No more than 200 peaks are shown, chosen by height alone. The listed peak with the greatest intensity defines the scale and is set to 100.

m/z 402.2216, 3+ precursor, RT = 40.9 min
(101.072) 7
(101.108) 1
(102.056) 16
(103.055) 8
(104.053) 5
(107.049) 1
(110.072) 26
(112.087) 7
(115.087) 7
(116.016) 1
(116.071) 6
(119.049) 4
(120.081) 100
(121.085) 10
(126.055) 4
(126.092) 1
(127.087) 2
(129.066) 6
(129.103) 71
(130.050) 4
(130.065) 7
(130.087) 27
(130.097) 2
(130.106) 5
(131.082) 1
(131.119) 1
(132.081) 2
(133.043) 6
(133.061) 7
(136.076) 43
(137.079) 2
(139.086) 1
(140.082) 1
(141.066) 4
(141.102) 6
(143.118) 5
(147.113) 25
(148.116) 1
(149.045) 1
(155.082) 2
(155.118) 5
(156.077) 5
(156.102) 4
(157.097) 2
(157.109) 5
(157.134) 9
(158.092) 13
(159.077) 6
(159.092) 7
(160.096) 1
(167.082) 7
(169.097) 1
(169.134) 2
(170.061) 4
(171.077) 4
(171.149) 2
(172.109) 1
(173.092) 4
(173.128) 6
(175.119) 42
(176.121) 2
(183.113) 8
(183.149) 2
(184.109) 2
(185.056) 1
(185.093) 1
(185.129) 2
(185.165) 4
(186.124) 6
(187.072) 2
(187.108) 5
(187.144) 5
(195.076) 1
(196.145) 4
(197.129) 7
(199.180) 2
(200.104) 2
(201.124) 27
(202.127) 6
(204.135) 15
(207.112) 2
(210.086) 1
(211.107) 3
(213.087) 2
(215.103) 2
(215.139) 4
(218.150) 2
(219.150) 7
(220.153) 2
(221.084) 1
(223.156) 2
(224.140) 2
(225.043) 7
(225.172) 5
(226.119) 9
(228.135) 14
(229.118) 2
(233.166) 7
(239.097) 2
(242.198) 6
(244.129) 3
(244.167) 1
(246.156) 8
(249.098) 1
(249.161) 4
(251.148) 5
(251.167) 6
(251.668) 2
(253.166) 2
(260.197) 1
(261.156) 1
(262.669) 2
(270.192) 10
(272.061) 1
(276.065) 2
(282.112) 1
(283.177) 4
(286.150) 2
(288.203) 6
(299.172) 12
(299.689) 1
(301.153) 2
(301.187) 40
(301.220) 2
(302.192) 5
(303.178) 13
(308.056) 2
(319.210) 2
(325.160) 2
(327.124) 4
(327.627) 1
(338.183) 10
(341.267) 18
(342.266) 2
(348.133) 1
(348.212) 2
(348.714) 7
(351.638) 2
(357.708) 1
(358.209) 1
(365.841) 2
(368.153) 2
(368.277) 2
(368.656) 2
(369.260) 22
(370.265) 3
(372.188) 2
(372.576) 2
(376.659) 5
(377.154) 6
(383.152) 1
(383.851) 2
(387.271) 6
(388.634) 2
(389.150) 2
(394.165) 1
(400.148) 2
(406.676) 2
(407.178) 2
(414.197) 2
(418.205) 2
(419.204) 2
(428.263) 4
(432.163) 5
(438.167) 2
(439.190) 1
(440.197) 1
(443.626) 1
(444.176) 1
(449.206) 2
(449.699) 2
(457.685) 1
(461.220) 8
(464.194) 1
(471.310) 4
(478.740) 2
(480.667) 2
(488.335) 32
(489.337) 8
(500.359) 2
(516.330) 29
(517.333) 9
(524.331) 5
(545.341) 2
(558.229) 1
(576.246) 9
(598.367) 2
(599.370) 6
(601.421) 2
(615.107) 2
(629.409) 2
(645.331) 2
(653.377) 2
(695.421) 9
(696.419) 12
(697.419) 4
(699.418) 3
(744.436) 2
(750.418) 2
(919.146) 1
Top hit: RLVFIDC(+57.02)PGK (high)
Calculated mass: 1203.6434 Da | Precursor mass error: -0.4 ppm | Share of listed intensity explained: 41% | Bond coverage: 8 of 9 | From protein: Neurofibromin (NF1, P21359) | Position in protein: 1705-1714 | Protein's organism: Homo sapiens | Precursor neutral mass: 1203.643 Da | Order not shown by the fragments: R1-L2
Fragment annotation: y1 147.113, y2 204.135, y3 301.187, y4 461.220, y5 576.246, b2 270.192, b3 369.260, b4 516.330, b5 629.409, b6 744.436, y1-H2O 129.103, y1-NH3 130.087, y2-H2O 186.124, y2-NH3 187.108, y3-H2O 283.177, y5-H2O 558.229, b2-NH3 253.166, b2-NH3++ 127.087, a2 242.198, a3 341.267, a4 488.335, a5 601.421, int(IDC(+57.02)) 389.150, K immonium 101.108, R-NH3 immonium 112.087, F immonium 120.081, C(cam) immonium 133.043, F immonium 13C 121.085, y1 13C 148.116, y3 13C 302.192, b3 13C 370.265, a4 13C 489.337, b4 13C 517.333

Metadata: Origin (species): Homo sapiens. Recorded for this sample: material: fibroblast cells; treatment: interleukin 1-beta; extract: nuclear protein fraction; method: data-dependent LC-MS/MS, Q Exactive, label-free. The digestion used trypsin. Fragmentation: HCD.